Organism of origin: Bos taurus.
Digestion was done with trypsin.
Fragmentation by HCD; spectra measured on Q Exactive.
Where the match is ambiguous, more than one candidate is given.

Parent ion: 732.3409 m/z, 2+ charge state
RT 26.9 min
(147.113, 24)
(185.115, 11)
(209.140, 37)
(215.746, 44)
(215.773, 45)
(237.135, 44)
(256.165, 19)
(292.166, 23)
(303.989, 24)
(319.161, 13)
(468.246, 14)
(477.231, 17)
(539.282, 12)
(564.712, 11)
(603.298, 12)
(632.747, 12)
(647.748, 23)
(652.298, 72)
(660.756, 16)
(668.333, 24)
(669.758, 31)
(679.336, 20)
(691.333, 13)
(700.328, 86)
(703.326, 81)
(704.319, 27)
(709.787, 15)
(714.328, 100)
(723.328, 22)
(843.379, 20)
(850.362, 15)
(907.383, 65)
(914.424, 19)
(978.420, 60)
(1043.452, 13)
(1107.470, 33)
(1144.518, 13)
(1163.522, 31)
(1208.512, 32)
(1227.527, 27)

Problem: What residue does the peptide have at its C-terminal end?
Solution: It is lysine (K).

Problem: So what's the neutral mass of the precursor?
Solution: Result 1462.667 Da; calc: (m/z − 1.00728) × 2.

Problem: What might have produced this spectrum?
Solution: AALTEAGM(+15.99)PESAGDK, probability 99%

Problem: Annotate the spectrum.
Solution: 147.113 y1; 319.161 y3; 477.231 y5; 703.326 y7; 850.362 y8; 907.383 y9; 978.420 y10; 1107.470 y11; 1208.512 y12; 256.165 b3; 914.424 y10-CH4SO; 1144.518 y12-CH4SO; 652.298 y13-H2O++; 468.246 b5-H2O; 539.282 b6-H2O; 723.328 prec-H2O++